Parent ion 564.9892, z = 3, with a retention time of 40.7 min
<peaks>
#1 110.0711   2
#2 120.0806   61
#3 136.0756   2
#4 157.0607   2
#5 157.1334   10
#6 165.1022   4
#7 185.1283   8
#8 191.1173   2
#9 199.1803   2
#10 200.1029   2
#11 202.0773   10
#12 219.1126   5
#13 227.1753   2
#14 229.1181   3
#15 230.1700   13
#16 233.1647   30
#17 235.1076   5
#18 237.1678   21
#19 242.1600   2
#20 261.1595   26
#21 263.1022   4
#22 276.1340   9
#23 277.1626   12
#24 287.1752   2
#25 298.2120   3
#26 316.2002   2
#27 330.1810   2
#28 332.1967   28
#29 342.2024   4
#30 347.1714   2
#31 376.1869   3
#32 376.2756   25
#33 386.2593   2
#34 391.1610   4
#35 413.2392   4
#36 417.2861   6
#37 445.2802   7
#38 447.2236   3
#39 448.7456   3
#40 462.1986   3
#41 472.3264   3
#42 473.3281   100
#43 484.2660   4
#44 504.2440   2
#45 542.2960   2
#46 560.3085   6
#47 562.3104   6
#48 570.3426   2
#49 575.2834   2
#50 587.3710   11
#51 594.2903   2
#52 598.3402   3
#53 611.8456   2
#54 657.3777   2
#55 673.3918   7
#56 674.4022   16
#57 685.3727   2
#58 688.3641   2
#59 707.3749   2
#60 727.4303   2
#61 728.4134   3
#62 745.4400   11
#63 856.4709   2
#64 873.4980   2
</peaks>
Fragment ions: y1 +K[TMT6plex] (376.2756) | y2 +P (473.3281) | y2++ (237.1678) | y3 +N (587.3710) | y4 +S (674.4022) | y5 +A (745.4400) | y6 +Q (873.4980) | b2 +IF (261.1595) | b3 +A (332.1967) | b4 +I (445.2802) | b6 +LD (673.3918) | y3-NH3 (570.3426) | y4-NH3 (657.3777) | y5-H2O (727.4303) | y5-NH3 (728.4134) | y6-NH3 (856.4709) | a2 (233.1647) | a4 (417.2861) | internal-AI-CO (157.1334) | internal-AI (185.1283) | internal-FA-CO (191.1173) | internal-IL-CO (199.1803) | internal-QA (200.1029) | internal-FA (219.1126) | internal-IL (227.1753) | internal-LD (229.1181) | internal-DF-CO (235.1076) | internal-DF (263.1022) | internal-FQ (276.1340) | internal-AIL (298.2120) | internal-ILD (342.2024) | internal-FQA (347.1714) | internal-LDF (376.1869) | internal-DFQ (391.1610) | internal-AILD (413.2392) | internal-DFQA (462.1986) | internal-LDFQ (504.2440) | imm F (120.0806) | intact tag (230.1700)
Candidates, best first:
#1 IFAILDFQASNPK[TMT6plex] - 98%
PTMs: a TMT 6/10/11-plex tag on K13
Molecular formula: C77[13C]4H126N17[15N]O21
Calculated mass: 1691.9449 Da
Precursor error: +0.5 ppm
Intensity explained: 84%
Cleavages seen: 10 of 12
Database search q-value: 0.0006
Observed mass: 1691.946 Da
Residues whose order the peaks leave open: I1-F2, L5-D6

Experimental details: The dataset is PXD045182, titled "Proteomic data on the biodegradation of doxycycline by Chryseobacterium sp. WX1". Source organism: Chryseobacterium sp. P567. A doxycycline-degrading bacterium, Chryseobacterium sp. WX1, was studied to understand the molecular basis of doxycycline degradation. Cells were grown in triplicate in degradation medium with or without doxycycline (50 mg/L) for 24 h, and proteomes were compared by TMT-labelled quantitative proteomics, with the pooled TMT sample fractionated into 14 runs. The proteins underwent trypsin digestion. Instrument = Orbitrap Exploris 480; fragmentation = HCD.